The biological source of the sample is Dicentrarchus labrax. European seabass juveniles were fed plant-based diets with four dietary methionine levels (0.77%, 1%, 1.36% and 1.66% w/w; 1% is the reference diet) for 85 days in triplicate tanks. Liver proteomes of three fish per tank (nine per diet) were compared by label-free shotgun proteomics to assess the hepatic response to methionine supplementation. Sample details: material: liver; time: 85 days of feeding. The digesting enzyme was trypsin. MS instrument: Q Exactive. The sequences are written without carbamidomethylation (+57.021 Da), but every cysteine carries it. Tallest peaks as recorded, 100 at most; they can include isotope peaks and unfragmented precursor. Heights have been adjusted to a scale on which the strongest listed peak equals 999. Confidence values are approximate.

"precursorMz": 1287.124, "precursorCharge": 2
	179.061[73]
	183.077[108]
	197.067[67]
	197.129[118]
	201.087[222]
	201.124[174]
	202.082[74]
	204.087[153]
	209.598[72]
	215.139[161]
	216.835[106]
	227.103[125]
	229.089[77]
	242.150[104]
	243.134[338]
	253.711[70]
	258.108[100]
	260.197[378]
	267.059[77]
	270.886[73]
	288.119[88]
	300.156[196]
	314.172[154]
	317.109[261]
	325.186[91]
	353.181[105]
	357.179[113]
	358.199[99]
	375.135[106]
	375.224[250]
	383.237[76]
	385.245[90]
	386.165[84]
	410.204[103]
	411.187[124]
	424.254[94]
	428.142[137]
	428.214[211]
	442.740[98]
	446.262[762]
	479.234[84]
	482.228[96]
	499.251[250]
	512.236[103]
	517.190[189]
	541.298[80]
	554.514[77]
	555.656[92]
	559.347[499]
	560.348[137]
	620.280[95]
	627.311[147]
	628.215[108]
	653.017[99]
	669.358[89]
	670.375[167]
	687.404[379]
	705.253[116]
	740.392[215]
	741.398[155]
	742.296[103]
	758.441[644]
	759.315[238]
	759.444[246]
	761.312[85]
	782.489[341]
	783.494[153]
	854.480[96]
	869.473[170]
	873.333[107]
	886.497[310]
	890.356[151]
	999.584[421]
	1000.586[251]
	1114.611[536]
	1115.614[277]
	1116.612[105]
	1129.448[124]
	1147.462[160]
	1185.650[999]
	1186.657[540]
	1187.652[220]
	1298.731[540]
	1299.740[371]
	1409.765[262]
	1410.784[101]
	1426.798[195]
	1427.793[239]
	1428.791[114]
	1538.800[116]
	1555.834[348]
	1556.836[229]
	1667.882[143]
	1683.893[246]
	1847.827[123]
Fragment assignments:
* 260.20 = y2+ +LK
* 375.22 = y3+ +D
* 446.26 = y4+ +A
* 559.35 = y5+ +I
* 687.40 = y6+ +Q
* 758.44 = y7+ +A
* 886.50 = y8+ +Q
* 999.58 = y9+ +L
* 1114.61 = y10+ +D
* 1185.65 = y11+ +A
* 1298.73 = y12+ +I
* 1426.80 = y13+ +Q
* 1555.83 = y14+ +E
* 1683.89 = y15+ +Q
* 243.13 = b2+ +LE
* 314.17 = b3+ +A
* 759.32 = b7+
* 890.36 = b8+ +M
* 1147.46 = b10+ +QE
* 358.20 = y3-NH3+
* 670.38 = y6-NH3+
* 869.47 = y8-NH3+
* 1409.77 = y13-NH3+
* 1538.80 = y14-NH3+
* 512.24 = b5-H2O+
* 742.30 = b7-NH3+
* 873.33 = b8-NH3+
* 1129.45 = b10-H2O+
* 215.14 = a2+
* 183.08 = EA-H2O internal
* 201.09 = EA internal
* 202.08 = SN internal
* 242.15 = QI internal
* 258.11 = QE internal
* 288.12 = AES internal
* 300.16 = IAD internal
* 317.11 = SND internal
* 357.18 = DLQ internal
* 375.14 = DMQ internal
* 386.17 = QEQ internal
* 428.21 = QIAD internal
* 499.25 = QEQI internal
* 560.35 = y5+ isotope
* 759.44 = y7+ isotope
* 1000.59 = y9+ isotope
* 1115.61 = y10+ isotope
* 1116.61 = y10+ 2nd isotope
* 1186.66 = y11+ isotope
* 1187.65 = y11+ 2nd isotope
* 1299.74 = y12+ isotope
* 1427.79 = y13+ isotope
* 1428.79 = y13+ 2nd isotope
* 1556.84 = y14+ isotope
Assignment: LEAESNDMQEQIADLQAQIADLK
Match confidence: 0.99
Mods: none; Molecular formula: C107H177N29O42S; Monoisotopic mass: 2572.2327 Da; Bonds covered: 17 of 22; Species: Dicentrarchus labrax